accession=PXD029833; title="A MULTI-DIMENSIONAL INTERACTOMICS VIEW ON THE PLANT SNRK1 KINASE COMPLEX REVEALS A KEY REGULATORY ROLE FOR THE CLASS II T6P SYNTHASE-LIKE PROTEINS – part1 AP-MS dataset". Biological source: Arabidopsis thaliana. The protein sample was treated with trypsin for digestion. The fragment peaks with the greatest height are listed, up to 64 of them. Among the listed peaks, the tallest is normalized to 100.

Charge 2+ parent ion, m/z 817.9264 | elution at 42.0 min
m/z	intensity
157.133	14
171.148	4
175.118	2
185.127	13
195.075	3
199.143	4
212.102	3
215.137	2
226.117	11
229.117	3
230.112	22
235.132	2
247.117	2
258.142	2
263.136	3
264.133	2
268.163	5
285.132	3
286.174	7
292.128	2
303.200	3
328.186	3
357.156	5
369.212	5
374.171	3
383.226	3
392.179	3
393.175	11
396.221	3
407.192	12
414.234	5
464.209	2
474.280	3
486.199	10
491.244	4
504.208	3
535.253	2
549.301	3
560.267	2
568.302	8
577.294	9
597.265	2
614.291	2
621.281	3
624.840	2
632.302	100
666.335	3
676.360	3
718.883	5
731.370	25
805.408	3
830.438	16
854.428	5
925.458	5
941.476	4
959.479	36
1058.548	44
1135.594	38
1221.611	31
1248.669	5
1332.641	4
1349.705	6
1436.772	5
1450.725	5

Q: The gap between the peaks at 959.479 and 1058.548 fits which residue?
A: Difference 99.069, in line with valine (V) (residue mass 99.068).

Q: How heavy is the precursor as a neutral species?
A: 1633.838 Da; that is (m/z − 1.00728) times 2.

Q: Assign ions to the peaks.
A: {"157.133": "a2", "171.148": "int. VV-CO", "185.127": "b2", "199.143": "int. VV", "212.102": "int. TQ-H2O", "215.137": "int. IT", "226.117": "int. PQ", "229.117": "int. VE", "230.112": "int. TQ", "258.142": "y2-H2O", "263.136": "int. YV", "264.133": "int. QY-CO", "268.163": "b3-H2O", "286.174": "b3", "292.128": "int. QY", "328.186": "int. VEV", "357.156": "int. PQM", "374.171": "int. YVE-H2O", "392.179": "int. YVE", "393.175": "int. TQY", "396.221": "b4-H2O", "407.192": "y3", "414.234": "b4", "486.199": "int. PQME", "491.244": "int. YVEV", "535.253": "y4", "549.301": "a5", "560.267": "b5-NH3", "577.294": "b5", "614.291": "y5-H2O", "632.302": "y5", "666.335": "y11-H2O++", "676.360": "b6", "731.370": "y6", "805.408": "b7", "830.438": "y7", "941.476": "y8-H2O", "959.479": "y8", "1058.548": "y9", "1221.611": "y10", "1332.641": "y11-NH3", "1450.725": "y12"}

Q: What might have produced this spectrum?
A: AITQYVEVVPQMEK, 99%

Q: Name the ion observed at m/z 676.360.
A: The signal at m/z 676.360 is annotated b6: the first 6 residues (AITQYV), charge 1+.

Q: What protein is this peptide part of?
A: DEAD-box ATP-dependent RNA helicase 40 (RH40, Q9SQV1), residues 653 to 666; the same sequence is also encoded elsewhere (other genes: 1).

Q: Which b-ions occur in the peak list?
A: b2, b3, b4, b5, b6 and b7.